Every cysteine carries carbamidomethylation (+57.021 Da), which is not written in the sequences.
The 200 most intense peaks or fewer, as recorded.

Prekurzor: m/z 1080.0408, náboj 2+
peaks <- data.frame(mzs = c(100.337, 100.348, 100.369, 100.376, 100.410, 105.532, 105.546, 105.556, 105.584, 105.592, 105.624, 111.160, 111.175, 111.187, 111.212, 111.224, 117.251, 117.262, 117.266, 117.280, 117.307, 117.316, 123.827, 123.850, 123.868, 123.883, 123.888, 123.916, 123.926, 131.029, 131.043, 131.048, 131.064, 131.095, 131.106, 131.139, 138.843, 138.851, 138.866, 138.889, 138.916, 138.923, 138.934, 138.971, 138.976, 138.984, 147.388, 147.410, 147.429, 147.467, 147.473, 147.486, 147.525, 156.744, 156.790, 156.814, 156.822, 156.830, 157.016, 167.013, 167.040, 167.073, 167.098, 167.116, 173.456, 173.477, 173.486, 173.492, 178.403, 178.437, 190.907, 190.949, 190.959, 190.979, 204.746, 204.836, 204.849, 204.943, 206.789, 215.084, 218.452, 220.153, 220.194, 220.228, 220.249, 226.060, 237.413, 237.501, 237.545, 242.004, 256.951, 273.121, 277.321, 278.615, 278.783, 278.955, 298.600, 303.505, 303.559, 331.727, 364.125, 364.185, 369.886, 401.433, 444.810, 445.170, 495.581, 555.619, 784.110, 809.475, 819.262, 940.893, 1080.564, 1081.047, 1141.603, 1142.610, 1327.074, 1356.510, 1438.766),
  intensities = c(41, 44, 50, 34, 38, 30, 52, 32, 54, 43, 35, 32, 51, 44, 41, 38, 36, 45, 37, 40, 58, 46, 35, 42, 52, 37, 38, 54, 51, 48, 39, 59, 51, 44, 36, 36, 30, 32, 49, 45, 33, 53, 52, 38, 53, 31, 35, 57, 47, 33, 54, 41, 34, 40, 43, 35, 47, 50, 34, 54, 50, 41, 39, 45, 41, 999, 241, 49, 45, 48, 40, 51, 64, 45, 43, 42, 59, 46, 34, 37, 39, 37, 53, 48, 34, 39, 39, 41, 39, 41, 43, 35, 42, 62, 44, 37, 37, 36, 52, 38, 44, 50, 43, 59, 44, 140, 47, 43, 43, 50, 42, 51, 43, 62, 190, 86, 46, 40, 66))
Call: YLSGQGDPLSPAQEAAWAAVK
Posterior probability: 0.60
Measured neutral mass: 2158.067 Da
Fragment annotation: b(3) (364.185), y(11) (1141.603), y(11) isotope (1142.610), y(14) (1438.766)

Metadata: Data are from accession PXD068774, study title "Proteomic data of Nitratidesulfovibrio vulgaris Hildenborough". organism=Nitratidesulfovibrio vulgaris str. Hildenborough. Sample conditions: strain: Hildenborough DSM 644; material: whole cell pellet; treatment: no sulfamethoxazole; dose: 0 µM; medium: hydrogen, acetate, sulfate; time: day 31, late stationary phase; extract: tryptic digest of crude extract. The protease here was trypsin. Which instrument and fragmentation? Orbitrap Fusion and HCD.